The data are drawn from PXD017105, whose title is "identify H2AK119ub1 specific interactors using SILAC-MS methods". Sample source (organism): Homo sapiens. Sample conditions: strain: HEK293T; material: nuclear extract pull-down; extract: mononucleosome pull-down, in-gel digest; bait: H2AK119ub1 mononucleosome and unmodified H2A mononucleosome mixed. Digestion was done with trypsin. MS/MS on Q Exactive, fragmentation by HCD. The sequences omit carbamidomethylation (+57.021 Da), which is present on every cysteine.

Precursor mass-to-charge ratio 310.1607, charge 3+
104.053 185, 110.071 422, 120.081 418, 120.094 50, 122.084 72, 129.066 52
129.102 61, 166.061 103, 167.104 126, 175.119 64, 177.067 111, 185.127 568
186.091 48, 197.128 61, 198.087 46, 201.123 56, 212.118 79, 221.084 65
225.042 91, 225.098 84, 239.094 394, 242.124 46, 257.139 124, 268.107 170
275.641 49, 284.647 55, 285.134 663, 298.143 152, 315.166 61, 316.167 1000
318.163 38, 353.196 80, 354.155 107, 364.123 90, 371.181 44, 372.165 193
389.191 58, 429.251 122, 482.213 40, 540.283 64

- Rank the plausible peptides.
  FHSQLMR[Label:13C(6)15N(4)] (98%)

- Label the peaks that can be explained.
  m/z 185.127: y1
m/z 316.167: y2
m/z 429.251: y3
m/z 285.134: b2
m/z 372.165: b3
m/z 540.283: y4-NH3
m/z 354.155: b3-H2O
m/z 482.213: b4-H2O
m/z 257.139: a2
m/z 225.098: int HS
m/z 104.053: Imm-M
m/z 110.071: Imm-H
m/z 120.081: Imm-F